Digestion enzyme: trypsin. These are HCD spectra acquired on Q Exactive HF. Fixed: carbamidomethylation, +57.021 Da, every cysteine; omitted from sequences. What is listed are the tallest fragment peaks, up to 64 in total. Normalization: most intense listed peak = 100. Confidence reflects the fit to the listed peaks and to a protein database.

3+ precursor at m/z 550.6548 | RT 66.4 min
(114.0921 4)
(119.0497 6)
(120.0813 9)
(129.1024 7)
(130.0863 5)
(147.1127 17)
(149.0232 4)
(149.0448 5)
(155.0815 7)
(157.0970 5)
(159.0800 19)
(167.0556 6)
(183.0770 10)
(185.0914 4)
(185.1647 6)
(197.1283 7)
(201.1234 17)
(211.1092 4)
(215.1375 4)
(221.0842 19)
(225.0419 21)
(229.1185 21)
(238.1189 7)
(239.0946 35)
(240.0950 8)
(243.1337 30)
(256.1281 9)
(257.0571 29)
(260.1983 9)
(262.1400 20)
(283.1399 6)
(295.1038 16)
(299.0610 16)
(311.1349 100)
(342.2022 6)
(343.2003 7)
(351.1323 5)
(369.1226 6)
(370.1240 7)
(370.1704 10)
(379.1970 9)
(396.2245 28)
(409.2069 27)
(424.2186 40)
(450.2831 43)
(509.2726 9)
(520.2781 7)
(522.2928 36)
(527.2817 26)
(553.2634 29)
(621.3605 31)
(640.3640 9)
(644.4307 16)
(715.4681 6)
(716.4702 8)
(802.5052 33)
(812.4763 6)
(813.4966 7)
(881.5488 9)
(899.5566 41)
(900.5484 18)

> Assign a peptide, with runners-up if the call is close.
[-17.0265]-QAQIEVVPSASALIIK (very strong)

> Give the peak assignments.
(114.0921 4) n/a
(119.0497 6) n/a
(120.0813 9) n/a
(129.1024 7) y1-H2O
(130.0863 5) y1-NH3
(147.1127 17) y1
(149.0232 4) n/a
(149.0448 5) n/a
(155.0815 7) a2
(157.0970 5) n/a
(159.0800 19) n/a
(167.0556 6) n/a
(183.0770 10) b2
(185.0914 4) n/a
(185.1647 6) n/a
(197.1283 7) n/a
(201.1234 17) n/a
(211.1092 4) n/a
(215.1375 4) n/a
(221.0842 19) n/a
(225.0419 21) n/a
(229.1185 21) n/a
(238.1189 7) int PSA-H2O
(239.0946 35) n/a
(240.0950 8) n/a
(243.1337 30) n/a
(256.1281 9) int PSA
(257.0571 29) n/a
(260.1983 9) y2
(262.1400 20) n/a
(283.1399 6) a3
(295.1038 16) n/a
(299.0610 16) n/a
(311.1349 100) b3
(342.2022 6) int IEV
(343.2003 7) int ASAL
(351.1323 5) n/a
(369.1226 6) n/a
(370.1240 7) n/a
(370.1704 10) n/a
(379.1970 9) n/a
(396.2245 28) a4
(409.2069 27) n/a
(424.2186 40) b4
(450.2831 43) y9^2+
(509.2726 9) n/a
(520.2781 7) n/a
(522.2928 36) n/a
(527.2817 26) int PSASAL
(553.2634 29) b5
(621.3605 31) n/a
(640.3640 9) n/a
(644.4307 16) y6
(715.4681 6) y7
(716.4702 8) n/a
(802.5052 33) y8
(812.4763 6) n/a
(813.4966 7) n/a
(881.5488 9) y9-H2O
(899.5566 41) y9
(900.5484 18) n/a

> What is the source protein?
Large ribosomal subunit protein uL11 (RPL12, P30050), residues 68 to 83.

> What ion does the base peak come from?
m/z 311.1349 is b3: the first 3 residues (QAQ), charge 1+.

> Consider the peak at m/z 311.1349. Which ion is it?
For m/z 311.1349, the assignment is b3: the first 3 residues (QAQ), charge 1+.

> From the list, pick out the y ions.
y1, y2, y6, y7, y8 and y9.